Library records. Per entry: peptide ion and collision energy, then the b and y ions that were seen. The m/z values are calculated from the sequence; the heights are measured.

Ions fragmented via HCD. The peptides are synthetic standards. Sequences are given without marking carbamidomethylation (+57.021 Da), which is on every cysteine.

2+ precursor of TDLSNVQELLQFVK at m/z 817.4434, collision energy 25
147.113 28 y1
217.082 28 b2
246.181 16 y2
330.166 28 b3
393.250 39 y3
417.198 17 b4
502.792 1 y8 2+
521.308 40 y4
531.241 12 b5
552.327 1 y9 2+
609.348 2 y10 2+
630.309 40 b6
634.392 30 y5
652.864 5 y11 2+
709.406 19 y12 2+
747.476 22 y6
758.368 6 b7
766.920 1 y13 2+
876.519 35 y7
887.411 7 b8
1000.495 9 b9
1004.578 100 y8
1103.646 29 y9
1113.579 7 b10
1217.689 28 y10
1241.637 5 b11
1304.721 36 y11
1388.706 4 b12
1417.805 4 y12
1487.774 4 b13
1532.832 1 y13

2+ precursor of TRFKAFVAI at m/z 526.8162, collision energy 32
132.102 57 y1
203.139 100 y2
258.156 16 b2
302.207 5 y3
302.682 9 b5 2+
376.216 53 b6 2+
398.242 54 y7 2+
405.224 8 b3
425.750 50 b7 2+
461.269 31 b8 2+
533.319 43 b4
604.357 75 b5
648.408 4 y6
751.425 100 b6
795.476 8 y7
850.493 91 b7
921.531 34 b8

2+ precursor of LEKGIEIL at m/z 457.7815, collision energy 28
132.102 76 y1
243.134 12 b2
245.186 20 y2
271.171 1 b5 2+
335.692 12 b6 2+
371.229 4 b3
374.229 1 y3
392.234 3 b7 2+
428.250 26 b4
541.334 38 b5
670.377 100 b6
672.429 18 y6
783.461 43 b7
801.472 9 y7